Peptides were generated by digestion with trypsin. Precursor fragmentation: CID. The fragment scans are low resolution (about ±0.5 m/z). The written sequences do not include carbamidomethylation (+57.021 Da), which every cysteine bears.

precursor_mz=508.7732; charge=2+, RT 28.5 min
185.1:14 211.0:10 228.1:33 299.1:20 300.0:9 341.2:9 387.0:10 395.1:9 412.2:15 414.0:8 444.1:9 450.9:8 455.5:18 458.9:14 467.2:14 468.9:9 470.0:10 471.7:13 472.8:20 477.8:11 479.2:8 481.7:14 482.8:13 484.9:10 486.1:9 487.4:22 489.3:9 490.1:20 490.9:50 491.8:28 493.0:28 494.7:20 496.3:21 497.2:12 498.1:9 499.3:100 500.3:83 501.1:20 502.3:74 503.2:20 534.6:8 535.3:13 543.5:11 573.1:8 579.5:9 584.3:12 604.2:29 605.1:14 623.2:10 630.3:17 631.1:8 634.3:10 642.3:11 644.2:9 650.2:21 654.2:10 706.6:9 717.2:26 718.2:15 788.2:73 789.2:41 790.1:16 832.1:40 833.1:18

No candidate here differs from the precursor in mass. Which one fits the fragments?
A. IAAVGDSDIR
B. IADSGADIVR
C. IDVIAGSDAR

Choice B, IADSGADIVR. Count of matched b and y ions: 5 for A, 9 for B and 2 for C.

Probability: 0.98
Marked peaks:
- y4, 502.3
- y5, 573.1
- y7, 717.2
- y8, 832.1
- b2, 185.1
- b5, 444.1
- b4 or y3, 387.0
- y6 or b7, 630.3
- prec-H2O++, 499.3
- y4 iso1, 503.2
- y7 iso1, 718.2
- y8 iso1, 833.1